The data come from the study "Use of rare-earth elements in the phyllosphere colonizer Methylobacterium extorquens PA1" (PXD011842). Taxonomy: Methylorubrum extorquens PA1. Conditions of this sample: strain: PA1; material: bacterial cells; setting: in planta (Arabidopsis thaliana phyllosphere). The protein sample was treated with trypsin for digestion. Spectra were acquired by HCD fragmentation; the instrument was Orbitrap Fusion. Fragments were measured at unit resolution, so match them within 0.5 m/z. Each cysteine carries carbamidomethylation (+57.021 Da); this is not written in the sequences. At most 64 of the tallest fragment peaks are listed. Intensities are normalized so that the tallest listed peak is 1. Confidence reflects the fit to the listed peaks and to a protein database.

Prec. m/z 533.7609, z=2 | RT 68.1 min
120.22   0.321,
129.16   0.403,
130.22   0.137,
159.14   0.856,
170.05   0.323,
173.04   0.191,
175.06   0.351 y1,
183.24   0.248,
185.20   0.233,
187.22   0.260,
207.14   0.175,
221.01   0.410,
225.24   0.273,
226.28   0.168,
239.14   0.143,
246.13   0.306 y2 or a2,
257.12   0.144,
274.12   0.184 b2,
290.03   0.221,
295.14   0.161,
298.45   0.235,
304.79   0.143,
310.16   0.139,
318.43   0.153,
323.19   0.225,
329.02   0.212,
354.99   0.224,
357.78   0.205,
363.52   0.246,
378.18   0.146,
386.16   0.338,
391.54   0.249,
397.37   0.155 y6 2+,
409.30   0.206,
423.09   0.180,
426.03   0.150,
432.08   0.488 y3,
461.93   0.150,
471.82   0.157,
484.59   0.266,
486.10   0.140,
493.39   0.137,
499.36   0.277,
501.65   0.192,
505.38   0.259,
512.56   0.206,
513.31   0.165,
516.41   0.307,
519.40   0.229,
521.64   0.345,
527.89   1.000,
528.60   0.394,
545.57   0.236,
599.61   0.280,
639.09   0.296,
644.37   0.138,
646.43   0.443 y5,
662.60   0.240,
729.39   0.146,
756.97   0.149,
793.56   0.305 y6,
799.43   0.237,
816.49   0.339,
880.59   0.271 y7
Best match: WSM[+15.9949]TIWAR
Probability: 0.99
Precursor error: +0.6 ppm
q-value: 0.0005
Stretches of unproven order: T4-I5, W6-A7